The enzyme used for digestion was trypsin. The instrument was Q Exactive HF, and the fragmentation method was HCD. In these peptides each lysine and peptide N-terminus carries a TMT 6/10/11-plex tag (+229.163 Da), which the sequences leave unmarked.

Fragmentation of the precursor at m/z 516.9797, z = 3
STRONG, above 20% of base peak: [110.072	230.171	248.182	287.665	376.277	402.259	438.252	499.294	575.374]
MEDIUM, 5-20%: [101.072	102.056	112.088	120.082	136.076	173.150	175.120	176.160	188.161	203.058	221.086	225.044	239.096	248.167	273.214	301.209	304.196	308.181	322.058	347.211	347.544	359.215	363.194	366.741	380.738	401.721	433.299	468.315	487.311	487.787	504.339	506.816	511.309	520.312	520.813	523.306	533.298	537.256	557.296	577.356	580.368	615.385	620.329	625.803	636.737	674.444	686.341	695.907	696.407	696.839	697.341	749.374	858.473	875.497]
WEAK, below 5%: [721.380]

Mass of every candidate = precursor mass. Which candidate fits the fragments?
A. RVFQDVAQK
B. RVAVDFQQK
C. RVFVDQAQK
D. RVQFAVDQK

Option: A; peptide: RVFQDVAQK. Matched b and y ions by option: 9 for A, 3 for B, 5 for C and 4 for D.

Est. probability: 0.90
Fragment assignments: 101.072 = imm Q, 112.088 = imm R-NH3, 120.082 = imm F, 230.171 = cleaved tag, 376.277 = y1, 380.738 = b4++, 438.252 = b5++, 468.315 = b2-NH3, 487.311 = y2-NH3, 487.787 = b6++, 504.339 = y2, 511.309 = p-NH3+++, 523.306 = b7++, 575.374 = y3, 615.385 = b3-NH3, 674.444 = y4, 858.473 = b5-NH3, 875.497 = b5